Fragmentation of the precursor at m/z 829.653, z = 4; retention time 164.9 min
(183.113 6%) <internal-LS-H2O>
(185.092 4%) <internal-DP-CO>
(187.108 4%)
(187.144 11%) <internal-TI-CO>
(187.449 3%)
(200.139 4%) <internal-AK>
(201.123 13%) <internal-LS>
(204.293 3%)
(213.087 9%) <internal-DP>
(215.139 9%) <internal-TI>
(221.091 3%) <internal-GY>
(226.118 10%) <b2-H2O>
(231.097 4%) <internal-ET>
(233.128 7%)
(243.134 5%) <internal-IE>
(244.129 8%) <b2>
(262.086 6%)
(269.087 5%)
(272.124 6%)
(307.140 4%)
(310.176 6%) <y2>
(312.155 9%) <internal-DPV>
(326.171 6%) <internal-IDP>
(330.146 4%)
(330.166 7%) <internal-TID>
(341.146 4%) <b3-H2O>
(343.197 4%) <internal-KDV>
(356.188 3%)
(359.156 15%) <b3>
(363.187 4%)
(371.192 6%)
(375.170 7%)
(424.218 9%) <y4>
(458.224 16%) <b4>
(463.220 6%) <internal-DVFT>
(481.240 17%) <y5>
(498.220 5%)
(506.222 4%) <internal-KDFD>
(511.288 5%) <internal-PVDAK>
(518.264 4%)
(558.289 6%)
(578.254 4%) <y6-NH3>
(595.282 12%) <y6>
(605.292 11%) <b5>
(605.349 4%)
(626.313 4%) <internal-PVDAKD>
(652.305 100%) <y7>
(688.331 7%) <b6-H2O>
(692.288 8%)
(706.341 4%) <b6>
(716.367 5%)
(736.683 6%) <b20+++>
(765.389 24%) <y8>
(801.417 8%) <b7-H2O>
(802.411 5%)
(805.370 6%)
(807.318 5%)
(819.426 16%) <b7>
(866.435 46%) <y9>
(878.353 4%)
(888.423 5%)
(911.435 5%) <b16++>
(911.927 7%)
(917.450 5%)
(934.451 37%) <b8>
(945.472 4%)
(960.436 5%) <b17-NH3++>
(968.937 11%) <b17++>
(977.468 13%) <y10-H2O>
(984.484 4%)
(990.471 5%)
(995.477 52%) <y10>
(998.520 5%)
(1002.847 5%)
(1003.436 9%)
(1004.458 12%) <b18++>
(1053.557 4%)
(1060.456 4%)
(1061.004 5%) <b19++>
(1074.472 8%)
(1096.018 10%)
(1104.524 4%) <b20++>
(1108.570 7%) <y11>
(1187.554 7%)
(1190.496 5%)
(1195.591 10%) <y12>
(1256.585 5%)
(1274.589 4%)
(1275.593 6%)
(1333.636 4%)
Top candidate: DKDVFTIDPVDAKDFDDALSIETLGNGGGYK
Chance of being right: 99%
PTMs: none
Chemical formula: C146H223N35O53
Explained intensity: 73%
Bonds covered: 20 of 30
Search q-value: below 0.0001
Protein match: Ribonuclease R (rnr, Q8KF23)
Location: 254-284
Observed mass: 3314.583 Da

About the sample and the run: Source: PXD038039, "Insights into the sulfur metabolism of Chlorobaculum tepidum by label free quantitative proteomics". The sample was taken from Chlorobaculum tepidum TLS. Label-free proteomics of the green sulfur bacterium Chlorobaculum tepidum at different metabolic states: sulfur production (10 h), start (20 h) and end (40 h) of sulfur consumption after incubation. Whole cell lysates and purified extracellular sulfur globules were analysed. Experimental condition: material: whole cell lysate; time: 20 hours post incubation. The protease used was trypsin. MS2 fragmentation method: HCD.